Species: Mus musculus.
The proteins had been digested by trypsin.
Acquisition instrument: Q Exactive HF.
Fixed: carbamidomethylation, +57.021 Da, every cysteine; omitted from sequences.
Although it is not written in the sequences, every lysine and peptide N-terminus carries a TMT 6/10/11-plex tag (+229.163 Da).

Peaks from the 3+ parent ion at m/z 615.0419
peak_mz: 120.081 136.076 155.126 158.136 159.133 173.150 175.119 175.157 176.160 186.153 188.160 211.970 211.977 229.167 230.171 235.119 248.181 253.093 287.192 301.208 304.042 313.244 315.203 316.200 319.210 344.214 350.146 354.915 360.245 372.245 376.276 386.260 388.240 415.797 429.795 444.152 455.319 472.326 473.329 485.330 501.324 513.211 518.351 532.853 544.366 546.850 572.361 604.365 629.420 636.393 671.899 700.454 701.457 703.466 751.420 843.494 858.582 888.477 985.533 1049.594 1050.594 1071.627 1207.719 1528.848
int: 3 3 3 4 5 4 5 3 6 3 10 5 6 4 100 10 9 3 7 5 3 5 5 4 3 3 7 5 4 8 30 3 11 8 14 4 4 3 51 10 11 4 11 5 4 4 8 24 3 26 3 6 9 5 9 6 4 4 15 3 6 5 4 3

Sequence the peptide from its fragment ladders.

With a charge of 3+, the precursor at m/z 615.0419 amounts to 1842.104 Da as a neutral molecule.

y series, read from the C-terminus, beginning at water plus a proton (19.018):
y1 376.276: +357.258 = K(+229.16)
y2 473.329: +97.053 = P
y3 636.393: +163.064 = Y
y4 751.420: +115.027 = D
y5 888.477: +137.057 = H
y6 985.533: +97.056 = P
Final y -> MH+: 857.58 = a gap, not read here

b series, read from the N-terminus, starting from a proton (1.007):
b1 287.192: +286.185 = G with the terminal +229.16
b2 388.240: +101.048 = T
b3 501.324: +113.084 = L/I
b4 858.582: +357.258 = K(+229.16)
b ion 1207.719: +349.137 = tentatively W + Y, order unknown
From the last b ion to the whole peptide (MH+, less water): 617.38 = a gap, not read here

The peptide matched here is GTLKPHDYPK; its mass is calculated as 1842.097 Da. Telling L from I takes more than these masses.

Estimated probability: 99%
Annotation: Imm-Y (136.076); intact tag (230.171); b1 (287.192); PHD internal (350.146); a2 (360.245); y1 (376.276); b2 (388.240); b4²⁺ (429.795); y2-H2O (455.319); y2 (473.329); b3 (501.324); PHDY internal (513.211); b6²⁺ (546.850); b7²⁺ (604.365); y3 (636.393); y7²⁺ (671.899); y4 (751.420); b4 (858.582); y5 (888.477); y6 (985.533); b7 (1207.719)